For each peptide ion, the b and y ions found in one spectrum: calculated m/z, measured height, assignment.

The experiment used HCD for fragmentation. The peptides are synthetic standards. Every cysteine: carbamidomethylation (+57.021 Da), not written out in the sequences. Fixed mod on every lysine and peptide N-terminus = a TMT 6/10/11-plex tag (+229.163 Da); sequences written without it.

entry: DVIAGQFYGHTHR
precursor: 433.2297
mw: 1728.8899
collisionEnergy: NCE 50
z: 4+
mz: [175.1190,275.6459,304.1566,312.1779,345.1971,413.2256,444.2656,550.2845,557.3496,607.3059,770.3693,917.4377]
i: [0.24,0.01,0.01,0.06,1.00,0.08,0.37,0.02,0.07,0.06,0.03,0.01]
ion: ["y1","y4 2+","y5 2+","y2","b1","y3","b2","y4","b3","y5","y6","y7"]

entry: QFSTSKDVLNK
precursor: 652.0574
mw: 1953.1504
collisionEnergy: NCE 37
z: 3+
mz: [358.2288,376.2757,490.3187,505.2972,569.3370,592.3292,603.4027,626.8505,631.3976,676.3847,681.9215,702.4711,725.4375,732.9268,789.9482,798.9717,817.4981]
i: [0.54,0.38,0.38,0.15,0.08,0.08,0.31,1.00,0.15,0.23,0.15,0.54,0.23,0.23,0.23,0.62,0.15]
ion: ["b1","y1","y2","b2","b6 2+","b3","y3","b7 2+","y7 2+","b8 2+","y8 2+","y4","y9 2+","b9 2+","b10 2+","y10 2+","y5"]

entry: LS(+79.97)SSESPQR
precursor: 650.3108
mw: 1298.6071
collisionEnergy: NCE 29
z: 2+
mz: [175.1190,303.1775,343.2543,400.2303,487.2623,510.2526,597.2847,616.3049,684.3167,703.3369,790.3690,813.3593,900.3913,957.3673,1125.5027]
i: [0.54,0.04,0.39,0.41,1.00,0.21,0.06,0.13,0.04,0.11,0.51,0.24,0.10,0.07,0.09]
ion: ["y1","y2","b1","y3","y4","b2","b3","y5","b4","y6","y7","b5","b6","y8","b8"]

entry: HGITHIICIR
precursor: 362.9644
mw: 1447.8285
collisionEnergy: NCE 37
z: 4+
mz: [175.1190,184.1182,212.6289,269.1710,288.2030,319.6948,367.2291,388.2242,406.2340,424.2506,444.7663,448.2337,456.7578,537.3347,561.3177,638.3823,674.4018,775.4412,811.4607,912.5084]
i: [0.58,0.49,0.07,0.04,0.18,0.07,0.30,0.19,0.07,0.73,0.01,1.00,0.01,0.78,0.91,0.75,0.36,0.04,0.05,0.03]
ion: ["y1","b1 2+","b2 2+","b3 2+","y2","b4 2+","b1","b5 2+","y6 2+","b2","b6 2+","y3","y7 2+","b3","y4","b4","y5","b5","y6","y7"]

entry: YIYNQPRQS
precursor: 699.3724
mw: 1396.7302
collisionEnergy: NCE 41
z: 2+
mz: [234.1084,365.1855,393.2336,487.2623,506.3176,582.8218,615.3209,669.3809,729.3638,783.4238,892.4272,911.4824,1005.5112]
i: [0.14,0.19,1.00,0.45,0.94,0.14,0.11,0.67,0.18,0.68,0.54,0.42,0.46]
ion: ["y2","y6 2+","b1","y4","b2","b7 2+","y5","b3","y6","b4","y7","b5","y8"]

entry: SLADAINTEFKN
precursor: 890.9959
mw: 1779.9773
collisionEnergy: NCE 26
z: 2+
mz: [317.2022,430.2863,490.3187,501.3234,616.3503,637.3871,687.3875,766.4297,800.4716,824.9692,867.4774,914.5145,981.5203,1015.5621,1094.6044,1144.6047,1165.6415,1280.6685,1291.6731,1351.7056,1464.7896]
i: [0.13,0.14,0.10,0.16,0.87,0.22,0.24,0.06,0.35,1.00,0.15,0.14,0.36,0.06,0.19,0.18,0.70,0.19,0.07,0.17,0.10]
ion: ["b1","b2","y2","b3","b4","y3","b5","y4","b6","b11 2+","y5","b7","y6","b8","y7","b9","y8","y9","b10","y10","y11"]

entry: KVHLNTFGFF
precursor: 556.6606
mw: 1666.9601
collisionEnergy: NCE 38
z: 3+
mz: [166.0863,294.2177,313.1547,343.7519,412.2813,468.8234,525.8448,576.3687,587.4281,649.9029,678.4136,686.4965,823.5554]
i: [0.74,0.04,0.16,0.13,1.00,0.38,0.76,0.42,0.11,0.13,0.38,0.05,0.05]
ion: ["y1","b1 2+","y2","b2 2+","b3 2+","b4 2+","b5 2+","b6 2+","b1","b7 2+","b8 2+","b2","b3"]

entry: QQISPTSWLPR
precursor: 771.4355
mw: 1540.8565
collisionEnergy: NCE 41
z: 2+
mz: [175.1190,272.1717,358.2288,385.2558,486.2874,599.3714,658.3671,686.4034,759.4148,856.4676,884.5039,943.4996,971.5359,1056.5836,1157.6152,1184.6422,1270.6993]
i: [0.40,0.60,0.87,0.12,1.00,0.54,0.15,0.79,0.03,0.30,0.16,0.38,0.39,0.20,0.07,0.25,0.03]
ion: ["y1","y2","b1","y3","b2","b3","y5","b4","y6","y7","b6","y8","b7","y9","b8","y10","b9"]

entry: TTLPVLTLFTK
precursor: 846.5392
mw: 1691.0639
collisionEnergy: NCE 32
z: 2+
mz: [331.2179,376.2757,432.2656,477.3234,525.8417,545.3496,574.3680,624.3918,642.4024,737.4759,741.4708,838.5236,854.5549,951.6076,955.6025,1050.6760,1068.6866,1147.7288,1215.7550,1260.8129,1316.8027,1361.8606]
i: [0.20,0.18,0.40,0.21,0.01,0.91,0.03,0.24,0.03,0.14,0.17,0.24,0.16,0.17,0.11,0.10,0.08,1.00,0.07,0.09,0.04,0.12]
ion: ["b1","y1","b2","y2","y7 2+","b3","y8 2+","y3","b4","y4","b5","y5","b6","y6","b7","y7","b8","y8","b9","y9","b10","y10"]

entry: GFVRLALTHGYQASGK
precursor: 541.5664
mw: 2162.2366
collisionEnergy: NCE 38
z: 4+
mz: [260.6682,287.1917,345.2184,360.2161,376.2757,401.7605,408.9187,427.9258,433.2972,434.2601,437.2790,482.2803,493.8211,520.3292,524.9664,533.3285,544.3449,591.3663,612.8744,641.3851,689.4296,719.4249,722.9167,786.9460,802.5137,822.4646,873.5508,882.4882,939.5097,986.6348,1087.6825]
i: [0.03,0.04,0.06,0.02,0.46,0.04,0.19,0.25,0.44,0.05,0.12,0.05,0.22,0.68,0.03,0.05,1.00,0.56,0.20,0.46,0.02,0.13,0.08,0.02,0.01,0.02,0.03,0.03,0.03,0.04,0.06]
ion: ["y3 2+","b1","b4 2+","y5 2+","y1","b5 2+","b9 3+","b10 3+","y2","b2","b6 2+","b11 3+","b7 2+","y3","b12 3+","b3","b8 2+","y4","b9 2+","b10 2+","b4","y5","b11 2+","b12 2+","b5","b13 2+","b6","y6","y7","b7","b8"]

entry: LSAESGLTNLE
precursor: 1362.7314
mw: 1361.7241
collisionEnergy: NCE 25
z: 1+
mz: [343.2543,430.2863,476.2351,501.3234,630.3660,717.3980,733.3727,774.4195,862.4153,887.5035,933.4524,988.5513,1020.4844,1102.5941,1215.6782]
i: [0.20,0.17,0.02,0.24,0.74,0.47,0.04,0.34,0.02,0.98,0.02,0.63,0.07,0.62,1.00]
ion: ["b1","b2","y4","b3","b4","b5","y7","b6","y8","b7","y9","b8","y10","b9","b10"]

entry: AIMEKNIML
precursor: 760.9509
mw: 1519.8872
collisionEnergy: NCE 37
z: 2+
mz: [301.2073,414.2914,516.3198,545.3318,573.3413,629.8833,674.3745,695.4036,847.5273,976.5699,1107.6104,1220.6945]
i: [0.55,0.31,0.18,0.16,1.00,0.56,0.24,0.33,0.12,0.09,0.15,0.10]
ion: ["b1","b2","b5 2+","b3","b6 2+","b7 2+","b4","b8 2+","y5","y6","y7","y8"]

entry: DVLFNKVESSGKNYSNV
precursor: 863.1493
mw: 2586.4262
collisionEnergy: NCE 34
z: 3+
mz: [232.1292,345.1971,444.2656,557.3496,588.3631,637.8973,702.4186,704.4180,745.9346,789.4506,817.9614,818.4610,885.4935,942.5150,953.5254,1010.5468,1016.0492,1072.5912,1097.5789,1122.1255,1175.7189,1184.6108,1274.7872,1313.6534,1412.7219]
i: [0.03,1.00,0.47,0.34,0.20,0.13,0.15,0.11,0.05,0.03,0.01,0.13,0.03,0.03,0.03,0.04,0.04,0.04,0.05,0.04,0.03,0.08,0.01,0.05,0.04]
ion: ["y2","b1","b2","b3","b6 2+","b7 2+","b8 2+","b4","b9 2+","b10 2+","b11 2+","b5","y12 2+","y13 2+","y6","y7","y14 2+","y15 2+","y8","y16 2+","b6","y9","b7","y10","y11"]